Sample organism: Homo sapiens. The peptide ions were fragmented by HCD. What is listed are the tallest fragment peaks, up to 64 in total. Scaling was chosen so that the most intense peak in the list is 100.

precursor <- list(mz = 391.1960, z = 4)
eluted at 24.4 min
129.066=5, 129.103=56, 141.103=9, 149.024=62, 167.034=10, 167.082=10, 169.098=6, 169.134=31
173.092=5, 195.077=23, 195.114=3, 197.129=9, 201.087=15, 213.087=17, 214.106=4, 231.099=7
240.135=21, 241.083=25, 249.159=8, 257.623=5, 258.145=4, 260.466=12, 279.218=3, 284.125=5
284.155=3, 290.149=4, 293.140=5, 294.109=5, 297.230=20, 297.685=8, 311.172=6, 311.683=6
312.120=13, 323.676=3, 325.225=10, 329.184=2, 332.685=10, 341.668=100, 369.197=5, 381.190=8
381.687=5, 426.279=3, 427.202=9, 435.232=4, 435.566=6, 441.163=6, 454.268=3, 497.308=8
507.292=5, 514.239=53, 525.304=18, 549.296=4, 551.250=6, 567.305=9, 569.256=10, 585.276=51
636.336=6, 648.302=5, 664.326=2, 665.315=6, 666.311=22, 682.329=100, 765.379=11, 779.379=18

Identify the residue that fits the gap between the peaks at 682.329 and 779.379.
The gap comes to 97.050. The residue that fits is proline (P), residue mass 97.053.

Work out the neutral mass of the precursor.
Applying (m/z − 1.00728) × 4 yields 1560.755 Da.

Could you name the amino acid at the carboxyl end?
D, aspartate.

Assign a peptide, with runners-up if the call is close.
EEAEKPVPPASHRD [very high, 99%]

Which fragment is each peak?
int(PA-CO) = 141.103, int(PA) = 169.098, int(PV-CO) = 169.134, int(EA-CO) = 173.092, int(PP) = 195.114, int(PV) = 197.129, int(EA) = 201.087, y3^2 = 214.106, a2 = 231.099, int(EK-H2O) = 240.135, b2-H2O = 241.083, y4^2 = 257.623, int(EK) = 258.145, y7^3 = 260.466, y2 = 290.149, y5^2 = 293.140, int(AEK-H2O) = 311.172, b3-H2O = 312.120, int(KPV) = 325.225, int(AEK) = 329.184, y6^2 = 341.668, y7-H2O^2 = 381.190, y3 = 427.202, y12^3 = 435.232, y12^3 13C = 435.566, b4-H2O = 441.163, int(EKPV) = 454.268, y4 = 514.239, b5-H2O = 569.256, y5 = 585.276, y6-H2O = 664.326, b6-H2O = 666.311, y6 = 682.329, b7-H2O = 765.379, y7 = 779.379

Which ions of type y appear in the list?
y2, y3, y4, y5, y6, y7 and y12.

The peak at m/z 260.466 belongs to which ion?
That peak, m/z 260.466, is y7^3: the last 7 residues (PPASHRD), charge 3+.